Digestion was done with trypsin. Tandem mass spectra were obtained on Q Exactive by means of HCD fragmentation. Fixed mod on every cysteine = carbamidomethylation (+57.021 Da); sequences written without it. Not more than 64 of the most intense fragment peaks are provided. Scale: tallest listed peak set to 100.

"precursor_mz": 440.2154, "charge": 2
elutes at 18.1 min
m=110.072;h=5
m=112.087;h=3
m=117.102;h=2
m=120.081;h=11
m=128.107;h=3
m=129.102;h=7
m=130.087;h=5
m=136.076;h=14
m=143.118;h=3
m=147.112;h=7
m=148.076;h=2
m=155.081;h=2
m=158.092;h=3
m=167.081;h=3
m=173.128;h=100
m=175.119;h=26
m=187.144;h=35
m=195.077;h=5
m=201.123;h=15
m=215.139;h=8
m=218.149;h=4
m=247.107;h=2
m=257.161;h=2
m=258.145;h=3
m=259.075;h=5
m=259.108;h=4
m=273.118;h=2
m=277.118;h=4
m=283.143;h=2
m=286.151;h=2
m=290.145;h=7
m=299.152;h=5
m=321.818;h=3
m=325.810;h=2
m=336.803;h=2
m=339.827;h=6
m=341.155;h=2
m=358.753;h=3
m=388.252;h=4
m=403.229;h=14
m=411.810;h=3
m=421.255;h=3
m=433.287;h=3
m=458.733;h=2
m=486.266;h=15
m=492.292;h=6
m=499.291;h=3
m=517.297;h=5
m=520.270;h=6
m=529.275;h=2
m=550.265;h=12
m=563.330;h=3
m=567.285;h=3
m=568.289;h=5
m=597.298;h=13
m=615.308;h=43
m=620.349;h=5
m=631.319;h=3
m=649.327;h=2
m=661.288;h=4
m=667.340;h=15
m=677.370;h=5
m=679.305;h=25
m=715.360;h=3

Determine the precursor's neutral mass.
With 1.00728 as the proton mass, (m/z − 1.00728) × 2 = 878.416 Da.

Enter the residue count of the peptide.
7 amino acid residues.

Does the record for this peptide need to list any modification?
Yes, this peptide has oxidation on M4.

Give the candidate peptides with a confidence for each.
SLEM(+15.99)LDR, probability 99%

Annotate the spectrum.
173.128 is a(2), 615.308 is y(5)-CH4SO, 175.119 is y(1), 679.305 is y(5), 486.266 is y(4)-CH4SO, 201.123 is b(2), 403.229 is y(3), 550.265 is y(4), 290.145 is y(2), 112.087 is imm. R-NH3, 158.092 is y(1)-NH3, 273.118 is y(2)-NH3